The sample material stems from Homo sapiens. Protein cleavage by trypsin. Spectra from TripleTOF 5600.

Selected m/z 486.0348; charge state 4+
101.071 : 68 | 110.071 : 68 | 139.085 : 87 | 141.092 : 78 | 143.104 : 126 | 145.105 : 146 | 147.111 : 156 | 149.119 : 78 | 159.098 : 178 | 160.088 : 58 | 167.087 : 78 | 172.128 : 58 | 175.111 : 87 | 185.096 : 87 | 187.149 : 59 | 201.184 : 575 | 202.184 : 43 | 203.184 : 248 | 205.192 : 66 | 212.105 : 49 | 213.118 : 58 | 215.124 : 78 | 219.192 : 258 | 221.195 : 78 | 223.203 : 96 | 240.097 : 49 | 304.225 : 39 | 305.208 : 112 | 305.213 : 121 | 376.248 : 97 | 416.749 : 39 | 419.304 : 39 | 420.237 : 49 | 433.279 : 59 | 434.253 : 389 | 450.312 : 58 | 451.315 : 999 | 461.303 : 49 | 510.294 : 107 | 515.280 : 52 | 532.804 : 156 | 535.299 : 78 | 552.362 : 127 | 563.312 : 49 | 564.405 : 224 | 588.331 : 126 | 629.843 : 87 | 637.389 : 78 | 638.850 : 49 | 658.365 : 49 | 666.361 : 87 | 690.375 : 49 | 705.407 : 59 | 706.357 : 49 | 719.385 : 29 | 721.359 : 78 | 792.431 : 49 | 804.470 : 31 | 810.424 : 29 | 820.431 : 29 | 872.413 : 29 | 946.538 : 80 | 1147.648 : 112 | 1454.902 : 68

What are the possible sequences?
(+304.21)-ELRENTQTTIK(+304.21), probability 99%

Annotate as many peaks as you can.
101.071 (Q immonium) | 305.213 (tag ion) | 416.749 (b4^2) | 434.253 (b1) | 451.315 (y1) | 515.280 (b6-H2O^2) | 564.405 (y2) | 588.331 (b7^2) | 629.843 (b8-H2O^2) | 638.850 (b8^2) | 946.538 (b5)